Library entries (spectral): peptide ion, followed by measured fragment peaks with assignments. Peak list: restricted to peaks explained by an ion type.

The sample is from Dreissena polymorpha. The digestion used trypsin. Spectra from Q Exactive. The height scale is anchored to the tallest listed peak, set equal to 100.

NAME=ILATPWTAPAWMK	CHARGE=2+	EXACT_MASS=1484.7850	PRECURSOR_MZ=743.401
(129.10; 7) y1-18
(130.09; 5) y1-17
(145.10; 3) int AT-28
(147.11; 8) y1
(157.13; 2) int LA-28
(159.09; 18) W immonium
(169.10; 3) int AP
(171.11; 2) int TP-28
(173.09; 20) int AT
(185.13; 6) int LA
(199.11; 2) int TP
(199.18; 93) a2
(227.18; 100) b2
(240.14; 2) int APA
(256.14; 20) int PW-28
(268.16; 12) int LAT-18
(278.15; 12) y2
(284.14; 20) int PW
(286.18; 10) int LAT
(298.21; 36) b3
(355.18; 19) int PAW
(367.18; 9) int TPW-18
(371.26; 2) a4
(381.25; 6) b4-18
(385.19; 12) int TPW
(399.26; 9) b4
(426.21; 2) int APAW
(456.23; 6) int ATPW
(464.23; 15) y3
(478.30; 2) b5-18
(486.22; 11) int PAWM
(487.24; 2) y8-17^2
(535.27; 15) y4
(544.27; 18) y9^2
(621.31; 7) y11-18^2
(624.31; 7) int PWTAPA
(632.32; 87) y5
(703.36; 28) y6
(804.41; 43) y7
(990.49; 22) y8
(1069.54; 3) y9-18
(1087.54; 77) y9
(1188.59; 9) y10
(1259.63; 13) y11
Est. probability: 0.99

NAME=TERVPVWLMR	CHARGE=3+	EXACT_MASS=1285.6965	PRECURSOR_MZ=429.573
(102.05; 3) E immonium
(104.05; 3) M immonium
(112.09; 4) R-17 immonium
(157.11; 2) y1-18
(158.09; 4) y1-17
(159.09; 75) W immonium
(169.13; 14) int VP-28
(175.12; 48) y1
(197.13; 4) int VP
(203.10; 4) a2
(243.64; 10) b4^2
(272.18; 13) int WL-28
(283.16; 10) b5-18^2
(289.13; 20) y2-17
(292.16; 27) b5^2
(294.65; 19) y4-17^2
(300.17; 8) int WL
(306.16; 34) y2
(369.19; 2) b3-18
(387.20; 39) b3
(402.22; 7) y3-17
(419.24; 62) y3
(458.27; 20) a4
(468.26; 7) b4-18
(486.27; 67) b4
(528.81; 7) y8^2
(583.32; 3) b5
(588.30; 3) y4-17
(605.32; 100) y4
(654.40; 45) a6
(682.39; 38) b6
(704.40; 7) y5
(868.46; 4) b7
Est. probability: 0.99

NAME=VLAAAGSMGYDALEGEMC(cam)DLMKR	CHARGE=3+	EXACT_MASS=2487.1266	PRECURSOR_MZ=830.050
(175.12; 42) y1
(185.13; 18) int LA
(185.16; 92) a2
(200.10; 4) int AAG
(213.16; 88) b2
(214.12; 9) int AAA
(216.10; 9) int AGS
(256.17; 17) int LAA
(271.14; 8) int AAAG
(276.10; 4) int GSM
(284.20; 53) b3
(303.21; 10) y2
(327.20; 9) int LAAA
(327.24; 5) a4
(336.12; 7) int GYD
(355.23; 13) b4
(407.16; 10) int GYDA
(434.25; 11) y3
(467.16; 4) int MGYD
(547.34; 31) y4
(662.36; 10) y5
(726.84; 9) y12^2
(822.40; 15) y6
(894.39; 15) y15^2
(953.43; 32) y7
(959.91; 7) y16^2
(1018.47; 4) b11-18
(1031.94; 14) y18^2
(1067.46; 9) y19^2
(1082.48; 14) y8
(1139.50; 100) y9
(1250.54; 10) y10-18
(1251.52; 8) y10-17
(1268.54; 71) y10
(1381.63; 43) y11
(1452.66; 36) y12
(1567.70; 34) y13
(1730.74; 10) y14
(1787.77; 20) y15
Est. probability: 0.99